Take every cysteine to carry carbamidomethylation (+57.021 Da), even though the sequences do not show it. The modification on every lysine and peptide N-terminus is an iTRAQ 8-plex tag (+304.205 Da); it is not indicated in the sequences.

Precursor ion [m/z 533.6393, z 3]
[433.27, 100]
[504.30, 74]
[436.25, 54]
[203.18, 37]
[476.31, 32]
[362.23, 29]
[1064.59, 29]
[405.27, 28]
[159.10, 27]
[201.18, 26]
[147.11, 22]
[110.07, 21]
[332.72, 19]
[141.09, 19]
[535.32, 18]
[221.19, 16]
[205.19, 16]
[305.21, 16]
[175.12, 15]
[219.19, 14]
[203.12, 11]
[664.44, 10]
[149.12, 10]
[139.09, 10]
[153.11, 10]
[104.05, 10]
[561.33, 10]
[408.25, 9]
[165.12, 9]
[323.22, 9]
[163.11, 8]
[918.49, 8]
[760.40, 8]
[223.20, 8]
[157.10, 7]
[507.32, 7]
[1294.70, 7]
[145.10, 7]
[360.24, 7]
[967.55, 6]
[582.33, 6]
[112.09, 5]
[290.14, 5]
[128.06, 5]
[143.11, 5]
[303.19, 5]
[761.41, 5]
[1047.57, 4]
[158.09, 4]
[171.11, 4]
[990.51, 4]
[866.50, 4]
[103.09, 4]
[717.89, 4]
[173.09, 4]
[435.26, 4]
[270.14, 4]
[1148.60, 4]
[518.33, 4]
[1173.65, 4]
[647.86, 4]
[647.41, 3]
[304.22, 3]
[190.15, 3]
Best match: MVPTSDKGR, almost certain
PTMs: only the fixed ones
Molecular formula: C54[13C]14H119N19[15N]2O20S
Calculated mass: 1597.9071 Da
Share of listed intensity explained: 23%
Backbone bonds with an ion: 6 of 8
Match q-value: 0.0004
Order taken from the database: S5-D6, K7-G8
Identified fragments: Imm-M 104.05, Imm-R-17 112.09, y1-17 158.09, y1 175.12, y3(2+) 332.72, a1 408.25, b1 436.25, a2 507.32, b2 535.32, y8(2+) 582.33, y3-17 647.41, y3 664.44, y5 866.50, y6 967.55, y7-17 1047.57, y7 1064.59

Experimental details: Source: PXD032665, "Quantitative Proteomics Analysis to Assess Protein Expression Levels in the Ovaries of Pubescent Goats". The sample material stems from Capra hircus. Experimental condition: strain: Anhui white goat; material: ovary; itraq mix: prepubertal and pubertal ovaries. Digest: trypsin. The mass spectrometer used for acquisition was Q Exactive HF.